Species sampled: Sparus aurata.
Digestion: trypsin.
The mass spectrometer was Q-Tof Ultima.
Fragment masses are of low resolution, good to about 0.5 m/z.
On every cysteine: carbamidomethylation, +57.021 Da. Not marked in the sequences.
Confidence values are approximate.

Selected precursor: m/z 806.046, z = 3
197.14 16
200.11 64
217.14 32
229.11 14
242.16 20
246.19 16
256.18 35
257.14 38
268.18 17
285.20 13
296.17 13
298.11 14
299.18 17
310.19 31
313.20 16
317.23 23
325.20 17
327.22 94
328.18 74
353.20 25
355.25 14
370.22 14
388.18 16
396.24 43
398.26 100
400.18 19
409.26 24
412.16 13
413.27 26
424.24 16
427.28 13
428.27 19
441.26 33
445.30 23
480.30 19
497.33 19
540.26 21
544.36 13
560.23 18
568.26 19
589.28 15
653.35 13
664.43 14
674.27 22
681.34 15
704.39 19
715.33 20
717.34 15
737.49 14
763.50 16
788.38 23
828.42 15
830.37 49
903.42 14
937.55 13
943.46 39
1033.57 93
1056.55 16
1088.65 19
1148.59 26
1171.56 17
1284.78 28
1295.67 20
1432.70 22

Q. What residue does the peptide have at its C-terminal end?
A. K, that is, lysine.

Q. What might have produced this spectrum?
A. AGAQIIGVNCHFDPMTCVQAVK
Assignment confidence: very strong

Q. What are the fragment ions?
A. 246.19 -> y2 | 317.23 -> y3 | 445.30 -> y4 | 544.36 -> y5 | 704.39 -> y6 | 1033.57 -> y9 | 1148.59 -> y10 | 1295.67 -> y11 | 1432.70 -> y12 | 903.42 -> y15^2 | 763.50 -> y20^3 | 200.11 -> b3 | 441.26 -> b5 | 299.18 -> y3-18 | 427.28 -> y4-18 | 428.27 -> y4-17 | 310.19 -> b4-18 | 424.24 -> b5-17